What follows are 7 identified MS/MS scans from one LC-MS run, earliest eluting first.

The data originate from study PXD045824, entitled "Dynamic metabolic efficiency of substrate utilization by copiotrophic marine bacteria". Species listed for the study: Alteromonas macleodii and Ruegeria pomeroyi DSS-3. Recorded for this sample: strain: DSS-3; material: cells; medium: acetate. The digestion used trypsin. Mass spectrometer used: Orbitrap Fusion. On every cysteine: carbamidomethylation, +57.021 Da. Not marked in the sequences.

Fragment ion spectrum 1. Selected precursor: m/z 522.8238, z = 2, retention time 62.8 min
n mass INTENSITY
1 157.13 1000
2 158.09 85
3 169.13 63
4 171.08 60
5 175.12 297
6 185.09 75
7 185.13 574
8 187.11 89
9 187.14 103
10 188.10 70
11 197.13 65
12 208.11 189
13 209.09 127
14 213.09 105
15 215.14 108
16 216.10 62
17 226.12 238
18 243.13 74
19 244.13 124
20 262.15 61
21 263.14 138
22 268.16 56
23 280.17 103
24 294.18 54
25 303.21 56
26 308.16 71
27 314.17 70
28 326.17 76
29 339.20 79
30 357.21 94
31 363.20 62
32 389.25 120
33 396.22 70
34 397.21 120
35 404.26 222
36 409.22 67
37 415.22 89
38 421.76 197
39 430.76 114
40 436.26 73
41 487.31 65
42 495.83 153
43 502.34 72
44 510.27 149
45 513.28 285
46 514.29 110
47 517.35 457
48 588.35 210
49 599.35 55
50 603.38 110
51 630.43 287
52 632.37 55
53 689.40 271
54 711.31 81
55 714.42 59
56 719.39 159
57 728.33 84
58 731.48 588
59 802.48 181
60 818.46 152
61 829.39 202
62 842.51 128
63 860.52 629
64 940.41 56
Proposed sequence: ALETILTRK
Confidence: secure
Peaks accounted for:
157.13  a2
185.13  b2
187.14  internal TI-CO
197.13  internal TI-H2O
215.14  internal TI
243.13  internal LE
303.21  y2
314.17  b3
397.21  b4-H2O
404.26  y3
415.22  b4
421.76  y7-H2O++
430.76  y7++
487.31  y8++
630.43  y5
731.48  y6
842.51  y7-H2O
860.52  y7
Likely co-fragmented peptide: DKIGPVAAFK, 2+, precursor 523.31. Ions: b2 244.13, y2 294.18, b3 357.21, y4 436.26, y7 689.40, y8 802.48

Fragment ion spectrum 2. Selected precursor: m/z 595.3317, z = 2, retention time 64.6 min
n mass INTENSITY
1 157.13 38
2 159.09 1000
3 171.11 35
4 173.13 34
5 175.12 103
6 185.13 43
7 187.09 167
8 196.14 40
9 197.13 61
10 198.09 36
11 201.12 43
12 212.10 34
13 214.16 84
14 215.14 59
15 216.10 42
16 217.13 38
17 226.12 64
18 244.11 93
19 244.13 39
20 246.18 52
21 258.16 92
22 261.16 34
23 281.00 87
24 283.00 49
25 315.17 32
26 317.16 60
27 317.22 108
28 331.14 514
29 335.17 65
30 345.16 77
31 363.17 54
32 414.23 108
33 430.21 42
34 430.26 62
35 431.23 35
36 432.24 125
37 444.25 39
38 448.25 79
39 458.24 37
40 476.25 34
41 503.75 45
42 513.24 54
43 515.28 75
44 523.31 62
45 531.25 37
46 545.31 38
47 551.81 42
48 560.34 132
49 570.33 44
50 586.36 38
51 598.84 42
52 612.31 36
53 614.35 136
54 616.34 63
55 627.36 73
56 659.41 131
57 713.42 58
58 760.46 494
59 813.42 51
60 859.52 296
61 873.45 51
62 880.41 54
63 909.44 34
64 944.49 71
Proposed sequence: SGWVTVKDAVK
Confidence: secure
Peaks accounted for:
159.09  W immonium
171.11  internal AV
173.13  internal VT-CO
201.12  internal VT
244.11  internal GW
244.13  internal KD
246.18  y2
315.17  internal KDA
317.22  y3
331.14  b3
414.23  y4-H2O
430.21  b4
430.26  y8++
432.24  y4
444.25  internal TVKD
513.24  b5-H2O
523.31  y9++
531.25  b5
551.81  y10++
560.34  y5
612.31  b6-H2O
659.41  y6
760.46  y7
859.52  y8
873.45  b8
944.49  b9

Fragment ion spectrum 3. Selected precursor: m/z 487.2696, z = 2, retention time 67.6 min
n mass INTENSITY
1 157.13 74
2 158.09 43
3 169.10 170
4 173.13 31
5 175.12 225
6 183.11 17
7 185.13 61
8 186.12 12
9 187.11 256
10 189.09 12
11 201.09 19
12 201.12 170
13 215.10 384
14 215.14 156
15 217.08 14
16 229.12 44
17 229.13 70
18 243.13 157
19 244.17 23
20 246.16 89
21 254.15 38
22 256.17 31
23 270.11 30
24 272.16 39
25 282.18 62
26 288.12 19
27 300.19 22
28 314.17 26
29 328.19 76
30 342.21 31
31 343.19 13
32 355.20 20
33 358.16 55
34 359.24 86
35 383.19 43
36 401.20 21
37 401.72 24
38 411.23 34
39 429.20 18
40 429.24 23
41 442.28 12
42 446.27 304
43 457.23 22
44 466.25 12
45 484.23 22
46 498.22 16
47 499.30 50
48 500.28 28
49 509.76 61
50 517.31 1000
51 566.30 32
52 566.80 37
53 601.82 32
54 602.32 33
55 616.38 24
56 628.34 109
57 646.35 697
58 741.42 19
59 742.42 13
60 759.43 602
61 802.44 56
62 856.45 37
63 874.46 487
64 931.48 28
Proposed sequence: VDLEASIAR
Confidence: secure
Peaks accounted for:
157.13  internal IA-CO
158.09  y1-NH3
173.13  internal SI-CO
175.12  y1
183.11  internal SI-H2O
185.13  internal IA
187.11  a2
201.09  internal EA
201.12  internal SI
215.10  b2
215.14  internal LE-CO
229.12  internal DL
229.13  y2-NH3
243.13  internal LE
246.16  y2
254.15  internal ASI-H2O
270.11  internal EAS-H2O
272.16  internal ASI
288.12  internal EAS
300.19  a3
314.17  internal LEA
328.19  b3
342.21  y3-NH3
343.19  internal ASIA
358.16  internal DLE
359.24  y3
401.20  internal LEAS
429.20  internal DLEA
429.24  y4-NH3
446.27  y4
499.30  y5-H2O
500.28  y5-NH3
517.31  y5
628.34  y6-H2O
646.35  y6
741.42  y7-H2O
759.43  y7
856.45  y8-H2O
874.46  y8

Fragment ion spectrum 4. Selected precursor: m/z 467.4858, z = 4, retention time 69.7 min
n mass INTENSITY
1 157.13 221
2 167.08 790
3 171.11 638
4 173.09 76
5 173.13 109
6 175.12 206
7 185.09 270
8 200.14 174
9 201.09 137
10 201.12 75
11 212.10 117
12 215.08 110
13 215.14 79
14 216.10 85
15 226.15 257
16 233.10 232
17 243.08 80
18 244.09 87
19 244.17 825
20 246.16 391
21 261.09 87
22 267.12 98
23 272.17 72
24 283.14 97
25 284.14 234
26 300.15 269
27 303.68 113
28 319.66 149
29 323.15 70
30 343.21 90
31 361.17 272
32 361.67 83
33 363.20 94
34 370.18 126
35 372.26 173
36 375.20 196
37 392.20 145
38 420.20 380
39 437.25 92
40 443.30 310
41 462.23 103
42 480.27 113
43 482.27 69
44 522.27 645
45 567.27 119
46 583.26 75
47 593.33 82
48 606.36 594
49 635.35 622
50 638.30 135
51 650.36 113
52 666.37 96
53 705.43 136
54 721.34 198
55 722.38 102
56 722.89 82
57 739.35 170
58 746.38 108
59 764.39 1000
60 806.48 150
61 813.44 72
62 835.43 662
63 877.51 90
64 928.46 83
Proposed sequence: EMYPNAHFATVYAKPK
Confidence: secure
Peaks accounted for:
226.15  y2-H2O
233.10  a2
243.08  b2-H2O
244.17  y2
261.09  b2
283.14  internal PNA
303.68  y5++
323.15  internal NAH
363.20  internal YAK
372.26  y3
420.20  internal PNAH
443.30  y4
567.27  internal PNAHF
606.36  y5
638.30  internal PNAHFA
705.43  y6
806.48  y7
877.51  y8
Likely co-fragmented peptide: VAELFEAR, 2+, precursor 467.75. Ions: b2 171.11, y1 175.12, y2 246.16, b3 300.15, y3 375.20, y4 522.27, y5 635.35, y6 764.39, y7 835.43

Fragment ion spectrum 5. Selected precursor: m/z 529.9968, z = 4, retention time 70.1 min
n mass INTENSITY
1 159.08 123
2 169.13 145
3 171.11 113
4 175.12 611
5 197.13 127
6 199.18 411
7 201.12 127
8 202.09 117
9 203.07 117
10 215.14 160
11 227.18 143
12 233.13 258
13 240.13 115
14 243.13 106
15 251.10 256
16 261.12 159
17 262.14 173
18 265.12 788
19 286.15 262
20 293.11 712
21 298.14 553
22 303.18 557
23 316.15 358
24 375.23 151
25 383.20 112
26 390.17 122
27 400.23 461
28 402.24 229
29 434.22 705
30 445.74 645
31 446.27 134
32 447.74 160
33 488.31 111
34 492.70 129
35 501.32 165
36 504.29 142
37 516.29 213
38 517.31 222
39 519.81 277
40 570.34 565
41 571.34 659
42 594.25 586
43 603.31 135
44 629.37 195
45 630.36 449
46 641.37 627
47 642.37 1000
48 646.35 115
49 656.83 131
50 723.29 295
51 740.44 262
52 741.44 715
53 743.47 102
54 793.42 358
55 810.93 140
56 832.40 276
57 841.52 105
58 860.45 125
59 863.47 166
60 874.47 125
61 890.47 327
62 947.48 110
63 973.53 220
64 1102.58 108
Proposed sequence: YELEKPKYDVEECMQR
Confidence: probable
Peaks accounted for:
175.12  y1
265.12  a2
286.15  y2-NH3
293.11  b2
303.18  y2
434.22  y3
594.25  y4
603.31  internal PKYDV
723.29  y5
Likely co-fragmented peptide: GIPYEVGVAR, 2+, precursor 530.79. Ions: b2 171.11, y4 402.24, y5 501.32, y6 630.36, y7 793.42, y8 890.47

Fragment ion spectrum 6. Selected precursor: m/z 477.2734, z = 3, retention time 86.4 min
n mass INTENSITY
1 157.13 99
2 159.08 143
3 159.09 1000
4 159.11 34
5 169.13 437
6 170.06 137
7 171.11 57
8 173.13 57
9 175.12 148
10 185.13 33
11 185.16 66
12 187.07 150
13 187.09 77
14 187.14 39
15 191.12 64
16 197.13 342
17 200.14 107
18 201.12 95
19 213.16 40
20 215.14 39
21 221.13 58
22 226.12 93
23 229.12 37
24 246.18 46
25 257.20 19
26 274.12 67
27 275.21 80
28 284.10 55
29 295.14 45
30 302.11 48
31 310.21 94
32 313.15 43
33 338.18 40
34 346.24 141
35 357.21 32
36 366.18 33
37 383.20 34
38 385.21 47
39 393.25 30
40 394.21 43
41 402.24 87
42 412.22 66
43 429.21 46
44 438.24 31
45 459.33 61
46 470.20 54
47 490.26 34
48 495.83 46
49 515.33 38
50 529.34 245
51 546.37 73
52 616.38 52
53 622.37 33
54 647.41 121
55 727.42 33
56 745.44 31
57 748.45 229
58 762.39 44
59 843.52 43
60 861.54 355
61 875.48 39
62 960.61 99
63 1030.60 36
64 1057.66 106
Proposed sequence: ADWPVLTTSIAKK
Confidence: secure
Peaks accounted for:
157.13  internal IA-CO
159.08  a2
159.09  W immonium
169.13  internal PV-CO
173.13  internal SI-CO
185.13  internal IA
185.16  internal VL-CO
187.07  b2
187.14  internal LT-CO
197.13  internal PV
200.14  internal AK
201.12  internal SI
213.16  internal VL
215.14  internal LT
257.20  y2-H2O
274.12  internal DW-CO
275.21  y2
302.11  internal DW
310.21  internal PVL
346.24  y3
383.20  internal WPV
459.33  y4
470.20  b4
529.34  y10++
546.37  y5
622.37  y11++
647.41  y6
748.45  y7
843.52  y8-H2O
861.54  y8
960.61  y9
1057.66  y10

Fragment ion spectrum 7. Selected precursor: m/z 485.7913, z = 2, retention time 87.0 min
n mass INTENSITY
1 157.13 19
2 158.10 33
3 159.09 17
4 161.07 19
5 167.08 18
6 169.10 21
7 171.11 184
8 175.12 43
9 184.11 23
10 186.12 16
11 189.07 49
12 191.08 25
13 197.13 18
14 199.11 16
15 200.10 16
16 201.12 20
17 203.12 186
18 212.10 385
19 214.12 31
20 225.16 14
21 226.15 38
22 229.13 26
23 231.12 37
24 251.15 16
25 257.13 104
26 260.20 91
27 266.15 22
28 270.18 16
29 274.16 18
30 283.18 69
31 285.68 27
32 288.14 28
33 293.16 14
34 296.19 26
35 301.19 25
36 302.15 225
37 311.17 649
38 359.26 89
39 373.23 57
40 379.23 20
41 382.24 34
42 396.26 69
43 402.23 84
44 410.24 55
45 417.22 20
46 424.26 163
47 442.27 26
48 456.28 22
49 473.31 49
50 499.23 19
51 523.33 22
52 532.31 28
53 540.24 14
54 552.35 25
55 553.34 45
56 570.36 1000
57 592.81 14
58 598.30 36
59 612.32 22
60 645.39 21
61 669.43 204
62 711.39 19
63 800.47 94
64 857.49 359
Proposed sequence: LGMVPNVLK
Confidence: secure
Peaks accounted for:
161.07  internal GM-CO
171.11  b2
184.11  internal PN-CO
186.12  internal NV-CO
189.07  internal GM
197.13  internal VP
203.12  internal MV-CO
212.10  internal PN
214.12  internal NV
231.12  internal MV
260.20  y2
274.16  a3
285.68  y5++
288.14  internal GMV
302.15  b3
311.17  internal VPN
359.26  y3
410.24  internal VPNV
424.26  internal PNVL
456.28  y4-NH3
473.31  y4
553.34  y5-NH3
570.36  y5
612.32  b6
669.43  y6
711.39  b7
800.47  y7
857.49  y8